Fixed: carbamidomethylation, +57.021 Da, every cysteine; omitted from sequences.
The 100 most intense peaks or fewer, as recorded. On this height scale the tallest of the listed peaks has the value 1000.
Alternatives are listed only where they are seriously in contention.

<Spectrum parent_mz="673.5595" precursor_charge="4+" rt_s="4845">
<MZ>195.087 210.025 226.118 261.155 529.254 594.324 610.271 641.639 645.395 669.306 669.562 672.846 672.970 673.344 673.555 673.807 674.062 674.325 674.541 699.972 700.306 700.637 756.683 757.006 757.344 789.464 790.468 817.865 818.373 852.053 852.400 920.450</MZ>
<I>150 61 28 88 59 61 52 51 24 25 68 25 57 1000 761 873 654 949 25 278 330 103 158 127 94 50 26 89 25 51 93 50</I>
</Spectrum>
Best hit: HGFTNPDADRLSHGEHGGPDIGYNK (highly likely)
Modified residues: none
Molecular formula: C115H167N37O39
Precursor mass error: -4.9 ppm
Explained intensity: 25%
Cleavages seen: 9 of 24
Taxon: Pseudomonas putida
Observed mass: 2690.209 Da
Annotated peaks:
- 261.155: y2
- 594.324: y5
- 920.450: y9
- 529.254: y10²⁺
- 641.639: y18³⁺
- 852.053: y24³⁺
- 195.087: b2
- 817.865: b15²⁺
- 610.271: b17³⁺
- 699.972: b20³⁺
- 756.683: b22³⁺
- 669.306: parent-NH3⁴⁺
- 669.562: parent-NH3⁴⁺ M+1
- 700.306: b20³⁺ M+1
- 700.637: b20³⁺ M+2
- 818.373: b15²⁺ M+1

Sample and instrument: Source organism: Pseudomonas putida KT2440. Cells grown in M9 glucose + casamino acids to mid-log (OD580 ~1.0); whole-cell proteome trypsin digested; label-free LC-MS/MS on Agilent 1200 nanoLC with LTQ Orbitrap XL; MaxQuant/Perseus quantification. Sample details: strain: PaW85 (KT2440 isogenic); material: whole cells; genotype: truA deletion; medium: M9 glucose + casamino acids; time: mid-log phase. The digesting enzyme was trypsin. The instrument was LTQ Orbitrap XL.